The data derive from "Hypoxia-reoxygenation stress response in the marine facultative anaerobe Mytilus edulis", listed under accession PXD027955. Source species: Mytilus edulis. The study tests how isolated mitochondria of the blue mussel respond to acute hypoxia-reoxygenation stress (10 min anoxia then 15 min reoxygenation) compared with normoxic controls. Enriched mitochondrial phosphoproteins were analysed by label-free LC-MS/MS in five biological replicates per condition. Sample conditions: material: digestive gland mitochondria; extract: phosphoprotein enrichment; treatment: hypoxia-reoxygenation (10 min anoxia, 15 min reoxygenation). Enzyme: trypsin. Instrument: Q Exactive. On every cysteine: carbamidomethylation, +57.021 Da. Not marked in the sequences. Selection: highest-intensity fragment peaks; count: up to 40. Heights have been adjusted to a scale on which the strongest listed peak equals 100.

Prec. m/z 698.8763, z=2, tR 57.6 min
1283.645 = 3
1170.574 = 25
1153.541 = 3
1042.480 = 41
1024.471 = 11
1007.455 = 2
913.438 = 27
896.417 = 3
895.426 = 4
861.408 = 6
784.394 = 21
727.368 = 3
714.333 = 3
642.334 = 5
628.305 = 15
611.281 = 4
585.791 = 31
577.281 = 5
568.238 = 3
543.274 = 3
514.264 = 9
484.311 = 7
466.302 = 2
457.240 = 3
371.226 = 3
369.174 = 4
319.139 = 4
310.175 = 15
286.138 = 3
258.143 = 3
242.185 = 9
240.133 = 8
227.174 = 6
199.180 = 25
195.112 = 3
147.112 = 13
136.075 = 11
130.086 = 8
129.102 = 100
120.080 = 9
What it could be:
#1 ILKEEGVNGFYK - almost certain, 99%
PTMs: none
Explained intensity: 94%
Assignments:
120.080 imm. F
129.102 y(1)-H2O
130.086 y(1)-NH3
136.075 imm. Y
147.112 y(1)
199.180 a(2)
227.174 b(2)
240.133 KE-H2O internal
242.185 LK internal
258.143 KE internal
286.138 EGV internal
310.175 y(2)
319.139 NGF internal
371.226 LKE internal
457.240 y(3)
466.302 b(4)-H2O
484.311 b(4)
514.264 y(4)
577.281 y(10)-NH3²⁺
585.791 y(10)²⁺
611.281 y(5)-NH3
628.305 y(5)
642.334 y(11)²⁺
727.368 y(6)
784.394 y(7)
895.426 y(8)-H2O
896.417 y(8)-NH3
913.438 y(8)
1024.471 y(9)-H2O
1042.480 y(9)
1153.541 y(10)-NH3
1170.574 y(10)